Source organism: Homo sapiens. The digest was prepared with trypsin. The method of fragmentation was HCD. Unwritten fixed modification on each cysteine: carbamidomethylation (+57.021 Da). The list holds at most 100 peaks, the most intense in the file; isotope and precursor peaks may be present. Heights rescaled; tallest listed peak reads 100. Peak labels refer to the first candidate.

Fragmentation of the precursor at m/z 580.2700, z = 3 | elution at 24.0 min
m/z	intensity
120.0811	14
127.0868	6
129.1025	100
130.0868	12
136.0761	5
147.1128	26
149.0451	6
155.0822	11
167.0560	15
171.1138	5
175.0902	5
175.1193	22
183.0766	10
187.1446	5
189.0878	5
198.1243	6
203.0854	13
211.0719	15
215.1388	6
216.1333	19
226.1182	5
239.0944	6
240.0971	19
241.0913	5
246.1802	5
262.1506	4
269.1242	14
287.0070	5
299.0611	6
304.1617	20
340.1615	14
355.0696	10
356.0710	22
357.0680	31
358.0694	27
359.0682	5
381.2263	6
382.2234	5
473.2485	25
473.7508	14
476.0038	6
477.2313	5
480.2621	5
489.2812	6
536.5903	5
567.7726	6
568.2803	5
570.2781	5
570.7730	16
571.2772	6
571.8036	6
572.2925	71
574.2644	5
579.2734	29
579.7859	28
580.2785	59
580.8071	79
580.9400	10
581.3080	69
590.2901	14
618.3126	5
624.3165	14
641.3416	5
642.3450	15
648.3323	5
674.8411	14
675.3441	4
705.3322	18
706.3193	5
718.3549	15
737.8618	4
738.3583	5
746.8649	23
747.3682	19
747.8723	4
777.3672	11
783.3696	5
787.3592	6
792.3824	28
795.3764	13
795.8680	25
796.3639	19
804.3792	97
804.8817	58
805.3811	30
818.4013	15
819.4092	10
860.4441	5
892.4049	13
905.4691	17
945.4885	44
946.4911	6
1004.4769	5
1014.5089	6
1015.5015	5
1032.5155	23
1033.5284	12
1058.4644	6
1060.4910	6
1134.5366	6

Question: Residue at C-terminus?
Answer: Arginine, written R.

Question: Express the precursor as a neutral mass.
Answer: 1737.788 Da, found by subtracting 1.00728 from the m/z and multiplying the difference by 3.

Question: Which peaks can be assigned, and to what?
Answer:
804.3792	y14++
804.8817	y14++ isotope
805.3811	y14++ 2nd isotope
795.8680	y14-NH3++
746.8649	y13++
175.1193	y1
304.1617	y2
747.3682	y13++ isotope
796.3639	y14-NH3++ isotope
718.3549	y12++
674.8411	y11++
624.3165	y10++
795.3764	y14-H2O++
892.4049	y7
777.3672	y6
567.7726	y9++
1134.5366	y9
536.5903	y14+++
574.2644	p-H2O+++
648.3323	y5
738.3583	y13-NH3++
675.3441	y11++ isotope
747.8723	y13++ 2nd isotope
737.8618	y13-H2O++

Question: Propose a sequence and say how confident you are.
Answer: MN[Deamidated]GSTLNKDESKEER
Posterior probability: 0.99